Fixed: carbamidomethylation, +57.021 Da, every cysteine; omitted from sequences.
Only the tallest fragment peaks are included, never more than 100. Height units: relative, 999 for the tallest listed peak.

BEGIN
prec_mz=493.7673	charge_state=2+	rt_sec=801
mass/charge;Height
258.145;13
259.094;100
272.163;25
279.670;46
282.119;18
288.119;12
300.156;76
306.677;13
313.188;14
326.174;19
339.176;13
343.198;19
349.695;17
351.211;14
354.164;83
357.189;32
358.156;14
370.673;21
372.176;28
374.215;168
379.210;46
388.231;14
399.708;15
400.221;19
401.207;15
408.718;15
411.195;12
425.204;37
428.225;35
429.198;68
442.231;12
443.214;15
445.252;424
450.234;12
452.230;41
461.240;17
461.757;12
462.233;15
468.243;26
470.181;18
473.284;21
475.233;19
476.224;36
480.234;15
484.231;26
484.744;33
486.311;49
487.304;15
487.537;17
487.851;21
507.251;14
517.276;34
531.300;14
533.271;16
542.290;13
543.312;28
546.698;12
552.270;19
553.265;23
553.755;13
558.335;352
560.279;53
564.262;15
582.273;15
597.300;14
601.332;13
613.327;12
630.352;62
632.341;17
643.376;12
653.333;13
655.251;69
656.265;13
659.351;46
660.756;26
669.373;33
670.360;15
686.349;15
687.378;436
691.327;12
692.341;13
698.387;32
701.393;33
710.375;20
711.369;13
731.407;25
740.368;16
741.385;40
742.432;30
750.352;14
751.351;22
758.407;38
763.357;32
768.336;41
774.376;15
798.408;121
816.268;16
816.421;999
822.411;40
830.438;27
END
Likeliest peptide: AVEELAQAR (99%)
PTMs: none; Monoisotopic mass: 985.5193 Da; Intensity explained: 63%; Bonds covered: 5 of 8; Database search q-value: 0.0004; Species: Myxococcus xanthus; Precursor neutral mass: 985.520 Da
Matched peaks:
- 816.421: y7
- 687.378: y6
- 445.252: y4
- 558.335: y5
- 374.215: y3
- 798.408: y7-H2O
- 259.094: internal-EE
- 354.164: internal-EEL-H2O
- 300.156: b3
- 429.198: b4
- 279.670: y5^2
- 428.225: y4-NH3
- 669.373: y6-H2O
- 357.189: y3-NH3
- 372.176: internal-EEL
- 272.163: a3
- 443.214: internal-EELA
- 408.718: y7^2
- 399.708: y7-H2O^2
- 313.188: internal-LAQ
- 442.231: internal-ELAQ

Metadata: Biological source: Myxococcus xanthus DK 1622. Experimental condition: strain: DK1622 background; material: cells. The protein sample was treated with trypsin for digestion. Measured on Orbitrap Exploris 480 (HCD).